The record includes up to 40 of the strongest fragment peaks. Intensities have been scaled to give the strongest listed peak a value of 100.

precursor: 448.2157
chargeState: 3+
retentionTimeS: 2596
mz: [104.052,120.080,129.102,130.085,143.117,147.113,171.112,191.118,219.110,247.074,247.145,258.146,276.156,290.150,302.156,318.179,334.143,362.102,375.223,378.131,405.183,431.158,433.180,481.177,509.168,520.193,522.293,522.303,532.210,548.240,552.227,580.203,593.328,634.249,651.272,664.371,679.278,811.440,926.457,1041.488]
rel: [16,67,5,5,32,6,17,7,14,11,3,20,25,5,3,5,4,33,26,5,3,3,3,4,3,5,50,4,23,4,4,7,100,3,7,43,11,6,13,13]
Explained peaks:
147.113 y1 +K
276.156 y2 +E
375.223 y3 +V
522.293 y4 +F
593.328 y5 +A
664.371 y6 +A
811.440 y7 +F
926.457 y8 +D
1041.488 y9 +D
171.112 b2 +AV
302.156 b3 +M
532.210 b5 +DD
679.278 b6 +F
129.102 y1-H2O
130.085 y1-NH3
258.146 y2-H2O
143.117 a2
247.074 MD internal
247.145 FV internal
290.150 FAA internal
318.179 AFV internal
334.143 DFA internal
362.102 MDD internal
378.131 DDF internal
509.168 MDDF internal
104.052 immonium M
120.080 immonium F
Leading candidate: AVMDDFAAFVEK
Confidence: high
Mods: none
Elemental formula: C61H91N13O19S
Calculated mass: 1341.6275 Da
Matched intensity: 89%
Bonds covered: 10 of 11
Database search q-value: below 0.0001
Protein match: Albumin (ALB, P02768)
Protein positions: 570-581
Neutral mass: 1341.625 Da
Residues whose order the peaks leave open: A1-V2

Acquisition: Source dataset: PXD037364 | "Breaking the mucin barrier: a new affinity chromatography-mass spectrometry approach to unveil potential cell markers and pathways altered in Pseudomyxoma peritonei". The study covers Homo sapiens and Trypanosoma cruzi cruzi. Proteins were digested with trypsin. The experiment used TripleTOF 6600 as its mass spectrometer.